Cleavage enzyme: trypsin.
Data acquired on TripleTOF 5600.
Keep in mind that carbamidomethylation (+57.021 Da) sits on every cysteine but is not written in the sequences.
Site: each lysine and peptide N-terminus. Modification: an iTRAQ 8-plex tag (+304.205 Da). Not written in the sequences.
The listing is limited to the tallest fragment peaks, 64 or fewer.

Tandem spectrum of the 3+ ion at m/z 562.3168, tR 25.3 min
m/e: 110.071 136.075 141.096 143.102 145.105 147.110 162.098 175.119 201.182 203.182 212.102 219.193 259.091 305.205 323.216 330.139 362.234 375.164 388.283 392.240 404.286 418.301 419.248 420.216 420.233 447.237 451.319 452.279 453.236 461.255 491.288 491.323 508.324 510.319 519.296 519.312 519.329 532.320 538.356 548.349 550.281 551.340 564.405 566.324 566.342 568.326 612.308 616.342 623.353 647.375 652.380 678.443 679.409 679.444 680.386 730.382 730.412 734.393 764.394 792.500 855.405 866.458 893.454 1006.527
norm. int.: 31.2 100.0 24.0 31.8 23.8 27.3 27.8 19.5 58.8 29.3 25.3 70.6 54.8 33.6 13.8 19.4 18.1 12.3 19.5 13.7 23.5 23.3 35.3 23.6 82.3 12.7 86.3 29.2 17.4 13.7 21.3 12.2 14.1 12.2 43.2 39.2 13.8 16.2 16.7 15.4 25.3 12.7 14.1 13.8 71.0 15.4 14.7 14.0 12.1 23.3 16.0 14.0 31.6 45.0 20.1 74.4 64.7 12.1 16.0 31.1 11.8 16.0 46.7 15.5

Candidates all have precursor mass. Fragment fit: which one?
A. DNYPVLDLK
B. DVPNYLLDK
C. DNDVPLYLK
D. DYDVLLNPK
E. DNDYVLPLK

DVPNYLLDK, choice B.

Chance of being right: 0.99
Peak labels: 136.08 imm Y; 451.32 y1; 420.23 b1; 566.34 y2; 730.41 b4; 893.45 b5; 679.44 y3; 519.31 b2; 305.21 whole tag; 792.50 y4; 1006.53 b6; 548.35 y2-H2O; 616.34 b3; 392.24 a1; 375.16 internal PNY; 491.32 a2